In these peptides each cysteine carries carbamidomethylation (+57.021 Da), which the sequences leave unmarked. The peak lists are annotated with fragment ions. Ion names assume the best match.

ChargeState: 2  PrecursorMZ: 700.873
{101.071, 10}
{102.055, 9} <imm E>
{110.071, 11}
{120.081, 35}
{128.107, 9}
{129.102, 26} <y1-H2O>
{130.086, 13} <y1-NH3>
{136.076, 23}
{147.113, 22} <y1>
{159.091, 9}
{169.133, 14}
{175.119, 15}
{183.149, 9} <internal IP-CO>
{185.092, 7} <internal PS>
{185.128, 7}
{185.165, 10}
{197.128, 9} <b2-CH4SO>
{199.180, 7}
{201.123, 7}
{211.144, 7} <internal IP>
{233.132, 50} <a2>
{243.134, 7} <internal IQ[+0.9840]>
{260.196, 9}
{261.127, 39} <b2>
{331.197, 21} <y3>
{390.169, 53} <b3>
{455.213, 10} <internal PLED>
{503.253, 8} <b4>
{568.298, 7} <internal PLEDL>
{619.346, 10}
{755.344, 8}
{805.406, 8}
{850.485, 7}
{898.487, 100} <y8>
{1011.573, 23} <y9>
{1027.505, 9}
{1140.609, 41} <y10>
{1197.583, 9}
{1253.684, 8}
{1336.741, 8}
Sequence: M[+15.9949]IQ[+0.9840]IPLEDLPSK
Conf.: 0.99
Elemental formula: C62H105N13O21S
Intensity explained: 66%
Backbone bonds with an ion: 5 of 11
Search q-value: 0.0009
Order not fixed by the main ion series: M1-I2, P5-L9, P10-S11

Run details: The analysed material came from Nicotiana benthamiana. Conditions of this sample: material: leaf nuclear fractions and isolated Cajal bodies; extract: fluorescence-activated sorted nuclei and particles, crosslink reversed; method: label-free, Orbitrap Exploris 480, top20 HCD; pooled peak list. The proteins were cleaved with trypsin. Fragment m/z values are singly charged equivalents where a charge could be assigned, and as recorded otherwise.